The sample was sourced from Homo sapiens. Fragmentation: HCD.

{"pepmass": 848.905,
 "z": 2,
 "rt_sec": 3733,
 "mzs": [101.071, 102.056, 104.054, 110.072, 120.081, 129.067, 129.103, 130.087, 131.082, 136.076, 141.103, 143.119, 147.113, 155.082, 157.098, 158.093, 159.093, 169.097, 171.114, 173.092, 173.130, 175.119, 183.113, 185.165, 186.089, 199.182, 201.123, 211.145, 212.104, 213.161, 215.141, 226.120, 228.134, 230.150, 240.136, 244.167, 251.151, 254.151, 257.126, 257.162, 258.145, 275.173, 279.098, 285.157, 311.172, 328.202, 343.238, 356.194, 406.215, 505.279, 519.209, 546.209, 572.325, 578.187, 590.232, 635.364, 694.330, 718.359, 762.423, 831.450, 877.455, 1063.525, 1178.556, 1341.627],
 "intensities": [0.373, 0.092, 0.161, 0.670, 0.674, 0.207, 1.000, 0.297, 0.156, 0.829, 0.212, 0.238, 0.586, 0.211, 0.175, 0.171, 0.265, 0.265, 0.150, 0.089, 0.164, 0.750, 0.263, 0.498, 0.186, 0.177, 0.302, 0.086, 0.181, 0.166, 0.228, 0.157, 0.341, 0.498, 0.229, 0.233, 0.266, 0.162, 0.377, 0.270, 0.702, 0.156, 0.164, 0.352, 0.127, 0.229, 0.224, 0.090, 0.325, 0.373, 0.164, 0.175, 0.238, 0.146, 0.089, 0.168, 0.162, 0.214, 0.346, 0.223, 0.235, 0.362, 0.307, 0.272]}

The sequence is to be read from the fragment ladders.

Charge 2+ and m/z 848.905 put the neutral mass of the precursor at 1695.795 Da.

From a start of water plus a proton (19.018), the y ions read from the C-terminal end:
y1 147.113: +128.095 = K
y2 275.173: +128.060 = Q
y3 406.215: +131.042 = M
y4 505.279: +99.064 = V
y? 762.423: +257.144 = a gap that fits E + K, or R + T (order open)
y? 877.455: +115.032 = maybe D
y? 1063.525: +186.070 = W
y? 1178.556: +115.031 = D
y? 1341.627: +163.071 = Y
Remaining mass between the last y ion and MH+: 355.18 = a gap (residues unknown)

From a start of one proton (1.007), the b ions read from the N-terminal end:
b? 129.067: +128.060 = a gap that fits Q, or A + G (order open)
b? 228.134: +99.067 = V
b? 285.157: +57.023 = G
b? 356.194: +71.037 = A

That gives <gap 128.060>VGAYDW<gap 115.032><gap 257.144>VMQK; these steps do not settle the rest.

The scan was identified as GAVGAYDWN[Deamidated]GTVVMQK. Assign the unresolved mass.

128.060 Da is GA, whose residues add up to 128.059.
115.032 Da is N[Deamidated], whose residues add up to 115.027.
257.144 Da is GTV, whose residues add up to 257.138.
Calculated mass 1695.793 Da; observed 1695.795 Da.

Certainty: almost certain
Peaks accounted for:
129.103 y1-H2O
136.076 imm Y
258.145 y2-NH3
147.113 y1
505.279 y4
101.071 a2
1063.525 y9
285.157 b4
762.423 y7
228.134 b3
406.215 y3
1178.556 y10
130.087 y1-NH3
1341.627 y11
257.162 y2-H2O
159.093 imm W
877.455 y8
328.202 a5
129.067 b2
104.054 imm M
275.173 y2
356.194 b5